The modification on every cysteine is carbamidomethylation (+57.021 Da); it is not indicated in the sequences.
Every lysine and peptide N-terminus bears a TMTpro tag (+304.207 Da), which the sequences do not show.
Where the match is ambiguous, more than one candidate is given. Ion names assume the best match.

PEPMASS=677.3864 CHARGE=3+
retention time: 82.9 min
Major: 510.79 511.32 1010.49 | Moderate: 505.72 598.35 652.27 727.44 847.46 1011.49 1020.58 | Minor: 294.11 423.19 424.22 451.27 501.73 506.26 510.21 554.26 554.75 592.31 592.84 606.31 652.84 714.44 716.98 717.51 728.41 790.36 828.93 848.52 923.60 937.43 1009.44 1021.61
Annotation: y1 (451.27) | y2 (598.35) | y3 (727.44) | y5 (923.60) | y6 (1020.58) | y6²⁺ (510.79) | y7²⁺ (592.31) | b6 (847.46) | b7 (1010.49) | b7²⁺ (505.72) | b8²⁺ (554.26) | b10²⁺ (652.27) | b11²⁺ (716.98) | y3 iso1 (728.41) | b6 iso1 (848.52) | b7 iso1 (1011.49) | y6 iso1 (1021.61)
Best candidate: VGSDIAYPPVEFK
Estimated probability: 0.99
Mods: only the fixed ones | Molecular formula: C83[13C]14H150N16[15N]4O26 | Theoretical neutral mass: 2029.1381 Da | Mass error: -0.4 ppm | Backbone bonds with an ion: 6 of 12 | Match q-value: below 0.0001 | Observed mass: 2029.137 Da

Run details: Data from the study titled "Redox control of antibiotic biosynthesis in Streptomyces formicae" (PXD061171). The specimen is from Streptomyces formicae. Sample details: material: whole-cell biomass; medium: SFM agar; time: 5 days growth. enzyme=trypsin. The fragmentation method was CID, and the measurements were made on Orbitrap Eclipse. Expect fragment mass errors of up to 0.5 m/z.